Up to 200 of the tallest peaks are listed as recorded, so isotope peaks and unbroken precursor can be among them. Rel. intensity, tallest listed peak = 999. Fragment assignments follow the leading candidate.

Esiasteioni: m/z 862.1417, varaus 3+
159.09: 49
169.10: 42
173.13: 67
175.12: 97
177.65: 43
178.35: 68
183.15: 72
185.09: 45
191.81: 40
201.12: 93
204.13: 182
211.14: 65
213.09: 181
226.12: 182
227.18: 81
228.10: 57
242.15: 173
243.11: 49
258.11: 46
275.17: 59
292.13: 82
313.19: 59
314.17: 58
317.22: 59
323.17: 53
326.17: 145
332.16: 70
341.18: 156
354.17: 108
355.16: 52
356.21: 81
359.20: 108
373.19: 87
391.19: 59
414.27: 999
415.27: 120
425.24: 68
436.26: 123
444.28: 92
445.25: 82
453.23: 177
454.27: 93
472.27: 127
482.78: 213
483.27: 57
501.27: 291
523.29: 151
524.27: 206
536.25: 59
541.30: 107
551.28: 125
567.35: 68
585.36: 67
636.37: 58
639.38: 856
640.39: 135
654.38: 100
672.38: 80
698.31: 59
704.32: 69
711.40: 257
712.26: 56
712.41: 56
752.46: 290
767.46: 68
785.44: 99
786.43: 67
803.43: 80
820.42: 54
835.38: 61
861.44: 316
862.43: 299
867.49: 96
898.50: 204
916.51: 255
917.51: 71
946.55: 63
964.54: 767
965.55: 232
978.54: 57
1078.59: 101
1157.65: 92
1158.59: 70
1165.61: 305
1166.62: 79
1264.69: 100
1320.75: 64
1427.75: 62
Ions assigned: none
Proposed peptide: unknown
Precursor neutral mass: 2583.403 Da

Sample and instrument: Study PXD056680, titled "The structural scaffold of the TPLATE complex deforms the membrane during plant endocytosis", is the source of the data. The sample was sourced from Arabidopsis thaliana. Digestion enzyme: trypsin.